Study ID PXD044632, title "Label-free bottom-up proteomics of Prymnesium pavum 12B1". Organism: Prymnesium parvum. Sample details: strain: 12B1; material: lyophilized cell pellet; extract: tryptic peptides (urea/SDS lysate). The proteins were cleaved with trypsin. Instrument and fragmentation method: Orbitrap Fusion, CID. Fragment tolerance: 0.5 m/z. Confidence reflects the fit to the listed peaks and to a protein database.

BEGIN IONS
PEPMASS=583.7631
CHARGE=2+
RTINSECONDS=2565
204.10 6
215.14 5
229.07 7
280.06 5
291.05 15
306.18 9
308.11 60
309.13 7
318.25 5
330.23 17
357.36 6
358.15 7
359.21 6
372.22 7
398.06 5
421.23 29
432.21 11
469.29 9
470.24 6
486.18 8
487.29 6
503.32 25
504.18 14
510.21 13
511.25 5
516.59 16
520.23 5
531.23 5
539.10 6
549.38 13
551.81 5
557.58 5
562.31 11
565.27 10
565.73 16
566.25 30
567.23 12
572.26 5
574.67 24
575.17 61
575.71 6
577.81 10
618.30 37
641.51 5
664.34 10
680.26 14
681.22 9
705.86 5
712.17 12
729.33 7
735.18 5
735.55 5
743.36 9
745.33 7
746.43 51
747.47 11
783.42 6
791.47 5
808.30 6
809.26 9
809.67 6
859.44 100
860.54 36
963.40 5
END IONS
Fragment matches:
204.10 y2
280.06 a2
308.11 b2
318.25 y3
421.23 b3
432.21 y4
503.32 y5
510.21 y9 2+
531.23 b4-H2O
549.38 b4
575.17 precursor-H2O 2+
618.30 y6
664.34 b5
729.33 y7-NH3
746.43 y7
747.47 y7 isotope
859.44 y8
860.54 y8 isotope
963.40 b8
First choice: FC[Carbamidomethyl]LQDANNGK (0.99)
Mods: carbamidomethylation on C2
Monoisotopic mass: 1165.5186 Da
Mass error: -6.0 ppm
Matched intensity: 55%
Bond coverage: 8 of 9
Taxon: Prymnesium parvum
Observed mass: 1165.512 Da
Order not fixed by the main ion series: G9-K10